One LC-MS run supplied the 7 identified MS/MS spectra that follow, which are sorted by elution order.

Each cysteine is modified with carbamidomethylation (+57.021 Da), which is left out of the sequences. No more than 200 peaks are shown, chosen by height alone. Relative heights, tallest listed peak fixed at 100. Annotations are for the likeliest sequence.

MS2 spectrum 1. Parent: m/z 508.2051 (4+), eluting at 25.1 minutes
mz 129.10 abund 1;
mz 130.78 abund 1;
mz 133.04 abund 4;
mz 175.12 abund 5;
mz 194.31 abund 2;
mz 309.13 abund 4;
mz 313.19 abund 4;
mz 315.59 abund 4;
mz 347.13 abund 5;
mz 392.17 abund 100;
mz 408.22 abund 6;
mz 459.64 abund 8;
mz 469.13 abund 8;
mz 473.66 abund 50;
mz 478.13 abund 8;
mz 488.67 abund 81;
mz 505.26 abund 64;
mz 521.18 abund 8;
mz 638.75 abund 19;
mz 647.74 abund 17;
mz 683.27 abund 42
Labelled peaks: y1 = 175.12, y3 = 392.17, y4 = 505.26, b3 = 309.13, b12++ = 647.74, b13++ = 683.27, b12-H2O++ = 638.75, imm C(cam) = 133.04
Call: NGHADECNTHTGACLGCR - probable
Error: -1.8 ppm | Bonds covered: 6 of 17 | Residues whose order the peaks leave open: N1-H3, A4-G12, G16-C17

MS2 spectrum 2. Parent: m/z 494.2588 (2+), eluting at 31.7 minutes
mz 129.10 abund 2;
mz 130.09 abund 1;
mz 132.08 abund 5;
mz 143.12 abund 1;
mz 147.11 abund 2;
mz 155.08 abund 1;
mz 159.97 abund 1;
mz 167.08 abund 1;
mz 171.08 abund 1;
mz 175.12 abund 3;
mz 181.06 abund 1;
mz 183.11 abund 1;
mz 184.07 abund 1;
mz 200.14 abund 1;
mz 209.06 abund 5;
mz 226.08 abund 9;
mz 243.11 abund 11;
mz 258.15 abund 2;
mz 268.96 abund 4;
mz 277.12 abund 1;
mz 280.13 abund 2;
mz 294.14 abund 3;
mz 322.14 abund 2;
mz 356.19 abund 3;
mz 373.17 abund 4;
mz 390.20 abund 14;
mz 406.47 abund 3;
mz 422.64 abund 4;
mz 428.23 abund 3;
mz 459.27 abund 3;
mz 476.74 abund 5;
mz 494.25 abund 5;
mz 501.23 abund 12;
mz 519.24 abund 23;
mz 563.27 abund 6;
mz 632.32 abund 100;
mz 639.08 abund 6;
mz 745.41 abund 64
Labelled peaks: y1 = 147.11, y3 = 390.20, y4 = 519.24, y5 = 632.32, y6 = 745.41, b2 = 243.11, b3 = 356.19, y1-H2O = 129.10, y1-NH3 = 130.09, y2-H2O = 258.15, y3-NH3 = 373.17, y4-H2O = 501.23, y7-H2O++ = 428.23, b2-NH3 = 226.08
Call: NQILQ[Deamidated]NEK - secure
Error: -0.2 ppm | Bonds covered: 5 of 7 | Residues whose order the peaks leave open: N1-Q2, N6-E7

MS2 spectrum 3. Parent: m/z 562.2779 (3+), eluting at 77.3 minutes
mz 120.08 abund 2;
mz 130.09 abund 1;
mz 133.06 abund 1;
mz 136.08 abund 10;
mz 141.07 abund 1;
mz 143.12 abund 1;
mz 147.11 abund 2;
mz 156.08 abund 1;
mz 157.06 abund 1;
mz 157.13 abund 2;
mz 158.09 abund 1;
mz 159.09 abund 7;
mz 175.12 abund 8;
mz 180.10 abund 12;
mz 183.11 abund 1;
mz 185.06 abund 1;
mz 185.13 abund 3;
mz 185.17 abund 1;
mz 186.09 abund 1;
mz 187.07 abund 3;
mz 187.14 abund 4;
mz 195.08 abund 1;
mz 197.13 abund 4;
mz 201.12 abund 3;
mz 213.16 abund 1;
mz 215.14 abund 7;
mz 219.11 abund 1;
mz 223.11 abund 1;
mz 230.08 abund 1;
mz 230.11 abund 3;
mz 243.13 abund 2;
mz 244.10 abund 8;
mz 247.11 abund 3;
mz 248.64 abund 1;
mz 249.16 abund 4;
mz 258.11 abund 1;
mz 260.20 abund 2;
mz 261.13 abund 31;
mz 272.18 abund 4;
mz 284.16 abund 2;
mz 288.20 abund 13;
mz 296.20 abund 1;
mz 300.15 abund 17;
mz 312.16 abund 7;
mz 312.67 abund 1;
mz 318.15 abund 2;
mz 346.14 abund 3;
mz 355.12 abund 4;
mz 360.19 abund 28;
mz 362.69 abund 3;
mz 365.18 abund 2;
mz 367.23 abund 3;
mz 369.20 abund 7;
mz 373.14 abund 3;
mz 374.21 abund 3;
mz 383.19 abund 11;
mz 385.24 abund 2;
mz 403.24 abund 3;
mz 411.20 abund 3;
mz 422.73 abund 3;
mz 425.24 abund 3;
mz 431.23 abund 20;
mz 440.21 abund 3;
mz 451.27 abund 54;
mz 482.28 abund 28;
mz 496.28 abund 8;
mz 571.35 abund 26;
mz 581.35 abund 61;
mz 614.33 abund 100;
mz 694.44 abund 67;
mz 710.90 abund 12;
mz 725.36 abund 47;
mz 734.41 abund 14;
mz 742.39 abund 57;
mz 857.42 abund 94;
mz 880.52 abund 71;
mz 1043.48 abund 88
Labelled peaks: y1 = 175.12, y2 = 288.20, y3 = 451.27, y4 = 614.33, y5 = 742.39, y6 = 857.42, y8 = 1043.48, b2 = 185.13, b3 = 300.15, y1-NH3 = 158.09, y5-NH3 = 725.36, b5-H2O = 496.28, a2 = 157.13, internal QG = 186.09, internal AN[Deamidated] = 187.07, internal LT-CO = 187.14, internal LT-H2O = 197.13, internal LT = 215.14, internal TQ = 230.11, internal EDQ-H2O = 355.12, internal EDQ = 373.14, imm Y = 136.08
Call: LAN[Deamidated]LTQGEDQYYLR - probable
Error: +0.9 ppm | Bonds covered: 9 of 13 | Residues whose order the peaks leave open: L1-A2, L4-Q6, G7-E8

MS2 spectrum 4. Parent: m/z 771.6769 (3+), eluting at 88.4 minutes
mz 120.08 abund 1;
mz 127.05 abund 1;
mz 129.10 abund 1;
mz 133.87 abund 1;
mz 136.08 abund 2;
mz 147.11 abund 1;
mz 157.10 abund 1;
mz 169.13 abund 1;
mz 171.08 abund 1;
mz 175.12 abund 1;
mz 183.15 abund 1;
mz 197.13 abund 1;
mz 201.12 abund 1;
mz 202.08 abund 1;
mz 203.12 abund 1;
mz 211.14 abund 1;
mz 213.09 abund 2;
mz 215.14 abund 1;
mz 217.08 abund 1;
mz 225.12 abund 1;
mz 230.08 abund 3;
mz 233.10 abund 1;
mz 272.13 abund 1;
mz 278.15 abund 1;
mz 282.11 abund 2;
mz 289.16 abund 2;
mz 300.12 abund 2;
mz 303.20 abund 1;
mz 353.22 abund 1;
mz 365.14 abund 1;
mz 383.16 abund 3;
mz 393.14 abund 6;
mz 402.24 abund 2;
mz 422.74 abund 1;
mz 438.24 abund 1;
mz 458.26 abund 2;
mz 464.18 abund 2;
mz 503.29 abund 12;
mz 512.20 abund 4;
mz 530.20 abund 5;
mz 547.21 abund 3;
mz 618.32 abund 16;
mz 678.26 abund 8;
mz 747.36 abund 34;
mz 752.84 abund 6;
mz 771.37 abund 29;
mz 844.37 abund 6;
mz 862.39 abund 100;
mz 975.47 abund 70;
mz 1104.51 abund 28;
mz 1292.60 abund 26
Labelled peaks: y1 = 175.12, y2 = 289.16, y3 = 402.24, y4 = 503.29, y5 = 618.32, y6 = 747.36, y7 = 862.39, y8 = 975.47, y9 = 1104.51, y11 = 1292.60, y13++ = 752.84, b2 = 230.08, b3 = 393.14, b4 = 464.18, y2-NH3 = 272.13, y7-H2O = 844.37, b5-H2O = 547.21, b6-H2O = 678.26, a2 = 202.08, a3 = 365.14, internal LP-CO = 183.15, internal TI-H2O = 197.13, internal LP = 211.14, internal PD = 213.09, internal TI = 215.14, internal DT = 217.08, internal TM = 233.10, internal PDS-H2O = 282.11, internal PDS = 300.12, imm Y = 136.08
Call: NDYATMLPDSTEIDQ[Deamidated]DTINR - secure
Error: -1.1 ppm | Bonds covered: 14 of 19 | Residues whose order the peaks leave open: N1-D2, T5-L7, P8-D9, S10-T11

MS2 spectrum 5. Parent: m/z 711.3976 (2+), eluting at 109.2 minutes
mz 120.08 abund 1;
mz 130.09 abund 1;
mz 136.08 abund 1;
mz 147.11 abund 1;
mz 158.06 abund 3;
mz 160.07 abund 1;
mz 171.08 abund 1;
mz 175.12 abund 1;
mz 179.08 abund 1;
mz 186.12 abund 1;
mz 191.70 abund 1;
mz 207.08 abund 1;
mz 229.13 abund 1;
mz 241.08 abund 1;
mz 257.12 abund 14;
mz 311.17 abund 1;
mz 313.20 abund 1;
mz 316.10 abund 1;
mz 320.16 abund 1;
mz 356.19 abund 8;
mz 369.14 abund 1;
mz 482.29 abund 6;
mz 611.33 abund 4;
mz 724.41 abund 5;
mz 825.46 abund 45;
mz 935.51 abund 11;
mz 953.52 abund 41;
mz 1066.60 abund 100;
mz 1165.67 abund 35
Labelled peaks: y1 = 175.12, y4 = 482.29, y5 = 611.33, y6 = 724.41, y7 = 825.46, y8 = 953.52, y9 = 1066.60, y10 = 1165.67, b1 = 158.06, b2 = 257.12, b3 = 356.19, y8-H2O = 935.51, a2 = 229.13
Call: [Carbamyl]-NVVLQTLEGHLR - probable
Error: +1.4 ppm | Bonds covered: 9 of 11 | Residues whose order the peaks leave open: G9-L11

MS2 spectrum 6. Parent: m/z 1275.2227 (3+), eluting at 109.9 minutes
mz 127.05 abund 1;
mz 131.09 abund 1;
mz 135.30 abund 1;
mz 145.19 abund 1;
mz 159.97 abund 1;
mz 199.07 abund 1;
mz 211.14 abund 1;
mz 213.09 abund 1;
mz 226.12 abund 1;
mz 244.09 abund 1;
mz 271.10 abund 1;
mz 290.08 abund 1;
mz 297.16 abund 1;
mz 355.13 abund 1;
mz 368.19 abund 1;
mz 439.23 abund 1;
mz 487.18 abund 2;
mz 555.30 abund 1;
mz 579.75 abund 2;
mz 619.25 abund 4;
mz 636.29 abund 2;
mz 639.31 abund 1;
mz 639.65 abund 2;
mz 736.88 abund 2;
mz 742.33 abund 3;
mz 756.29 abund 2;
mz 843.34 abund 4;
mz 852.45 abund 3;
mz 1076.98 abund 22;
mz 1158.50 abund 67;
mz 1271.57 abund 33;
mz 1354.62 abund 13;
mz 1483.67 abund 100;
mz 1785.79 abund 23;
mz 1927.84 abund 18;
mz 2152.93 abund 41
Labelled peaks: y2 = 271.10, y6 = 619.25, y7 = 756.29, y8 = 843.34, y11 = 1158.50, y11++ = 579.75, y12 = 1271.57, y12++ = 636.29, y14 = 1483.67, y14++ = 742.33, y17 = 1785.79, y19 = 1927.84, y21 = 2152.93, y21++ = 1076.98, b5 = 487.18, internal PL = 211.14, internal PD = 213.09, internal PQ = 226.12, internal DQ = 244.09, internal CE = 290.08, internal PQA = 297.16, internal PQAA = 368.19, internal PQAAA = 439.23
Call: GDQDAGACEVNPLACLPQAAACAPDLPAFSHGGFSHN[Deamidated] - probable
Error: +0.0 ppm | Bonds covered: 11 of 36 | Residues whose order the peaks leave open: G1-A5, G6-L16, P17-Q18, A21-A23, P24-D25, P27-F29, G32-S35, H36-N37

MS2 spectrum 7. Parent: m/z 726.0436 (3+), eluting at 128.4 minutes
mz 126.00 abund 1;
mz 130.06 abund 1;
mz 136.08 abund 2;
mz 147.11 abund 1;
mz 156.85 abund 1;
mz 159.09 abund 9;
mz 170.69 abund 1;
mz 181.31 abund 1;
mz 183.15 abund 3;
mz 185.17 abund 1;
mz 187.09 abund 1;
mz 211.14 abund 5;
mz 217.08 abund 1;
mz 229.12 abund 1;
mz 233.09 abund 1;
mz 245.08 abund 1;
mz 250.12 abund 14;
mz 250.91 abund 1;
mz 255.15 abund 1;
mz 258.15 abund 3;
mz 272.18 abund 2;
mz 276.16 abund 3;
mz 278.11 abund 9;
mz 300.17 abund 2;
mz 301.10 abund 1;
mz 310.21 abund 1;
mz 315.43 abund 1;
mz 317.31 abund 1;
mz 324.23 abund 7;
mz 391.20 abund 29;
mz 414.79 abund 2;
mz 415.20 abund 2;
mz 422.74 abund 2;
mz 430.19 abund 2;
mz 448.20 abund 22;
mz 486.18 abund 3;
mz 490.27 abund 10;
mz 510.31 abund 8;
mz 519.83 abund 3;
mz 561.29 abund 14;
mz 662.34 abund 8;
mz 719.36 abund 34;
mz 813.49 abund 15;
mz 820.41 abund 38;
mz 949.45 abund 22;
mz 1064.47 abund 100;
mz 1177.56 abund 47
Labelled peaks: y1 = 147.11, y2 = 276.16, y4 = 448.20, y5 = 561.29, y6 = 662.34, y7 = 719.36, y8 = 820.41, y9 = 949.45, y10 = 1064.47, y11 = 1177.56, b2 = 278.11, b3 = 391.20, b4 = 490.27, b7 = 813.49, y2-H2O = 258.15, y3-H2O++ = 187.09, y4-H2O = 430.19, a2 = 250.12, internal PI-CO = 183.15, internal PI = 211.14, internal N[Deamidated]E-CO = 217.08, internal LN[Deamidated] = 229.12, internal N[Deamidated]E = 245.08, internal LW-CO = 272.18, internal LW = 300.17, internal IVP = 310.21, internal PIL = 324.23, internal WLN[Deamidated] = 415.20, internal PILW = 510.31, imm Y = 136.08, imm W = 159.09
Call: NYIVPILWLN[Deamidated]ETGTIGDEK - probable
Error: -0.5 ppm | Bonds covered: 14 of 18 | Residues whose order the peaks leave open: N1-Y2, P5-L7, G16-D17

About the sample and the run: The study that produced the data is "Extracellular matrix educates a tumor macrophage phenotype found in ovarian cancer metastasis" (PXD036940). Sample origin: Homo sapiens. Decellularized tissue sections; ECM enriched, solubilized in 8 M urea, reduced, alkylated, Lys-C and trypsin digested; label-free nanoUPLC-MS/MS (Orbitrap), Mascot search. The sample: clinical group: ovarian cancer metastasis; extract: ECM enrichment, urea solubilization, trypsin digest. Digest: trypsin. MS/MS acquired on Q Exactive.